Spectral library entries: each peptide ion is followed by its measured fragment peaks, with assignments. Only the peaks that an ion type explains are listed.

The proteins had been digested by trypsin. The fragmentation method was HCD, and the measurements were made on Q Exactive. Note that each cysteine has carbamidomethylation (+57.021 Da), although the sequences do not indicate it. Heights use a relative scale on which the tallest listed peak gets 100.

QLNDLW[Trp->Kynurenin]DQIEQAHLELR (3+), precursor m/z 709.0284
101.07 47 a1
110.07 31 immonium H
175.12 33 y1
214.15 91 a2
224.14 20 b2-H2O
225.12 19 b2-NH3
230.08 42 int ND
242.15 40 b2
244.09 28 int DQ
288.20 55 y2
339.17 41 b3-NH3
343.16 28 int LND
453.21 24 b4-H2O
454.19 87 b4-NH3
530.33 42 y4
554.81 23 y9^2
610.33 31 y10-NH3^2
667.39 62 y5
676.36 41 y11^2
703.02 41 precursor-H2O^3
738.43 50 y6
762.88 27 y12-NH3^2
771.39 32 y12^2
771.89 38 y12^2 isotope
827.93 24 y13^2
866.49 58 y7
942.47 21 y15^2
995.53 100 y8
999.46 20 b8-H2O
1108.61 37 y9
1351.70 29 y11
Estimated confidence: strong, 90%